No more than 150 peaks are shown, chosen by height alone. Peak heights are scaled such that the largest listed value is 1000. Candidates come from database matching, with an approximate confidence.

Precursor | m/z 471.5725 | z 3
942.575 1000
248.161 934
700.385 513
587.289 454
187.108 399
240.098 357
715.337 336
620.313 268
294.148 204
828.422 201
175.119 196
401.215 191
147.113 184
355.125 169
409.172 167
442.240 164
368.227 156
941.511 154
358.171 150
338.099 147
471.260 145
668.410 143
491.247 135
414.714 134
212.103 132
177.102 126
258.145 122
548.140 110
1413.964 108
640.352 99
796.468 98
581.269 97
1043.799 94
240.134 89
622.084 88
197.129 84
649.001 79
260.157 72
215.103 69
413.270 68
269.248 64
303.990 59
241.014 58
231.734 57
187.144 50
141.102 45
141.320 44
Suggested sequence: EQDVLLSHQDTK
Confidence: 99%
Modified residues: none
Chemical formula: C59H97N17O23
Monoisotopic mass: 1411.6943 Da
Precursor error: +1.0 ppm
Intensity explained: 31%
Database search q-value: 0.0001
Protein match: Kinectin (Ktn1, Q61595)
Protein positions: 192-203
Protein's organism: Mus musculus
Order not shown by the fragments: E1-V4, S7-H8, Q9-D10
Annotated peaks:
- y1 +K, 147.113
- y2 +T, 248.161
- y4 +QD, 491.247
- y6 +SH, 715.337
- y6(2+), 358.171
- y7 +L, 828.422
- y7(2+), 414.714
- y8 +L, 941.511
- b2-18, 240.098
- b3-18, 355.125

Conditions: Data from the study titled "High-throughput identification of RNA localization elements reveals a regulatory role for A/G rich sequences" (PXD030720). Sampled organism(s): Mus musculus. The study identifies RNA sequence elements in mouse 3′ UTRs that direct transcripts to neurites, using a massively parallel reporter assay in neuronal cell lines. Proteins binding the identified localization elements were found by pull-down with desthiobiotinylated RNA probes from lysates of differentiated CAD or N2a cells, followed by LC-MS/MS. Conditions of this sample: material: RNA pull-down eluate from differentiated neuronal cell lysate; extract: desthiobiotinylated RNA affinity purification. The protein sample was treated with trypsin for digestion. Acquisition instrument: Q Exactive HF. The software merged each recognised isotope cluster into one peak at charge 1.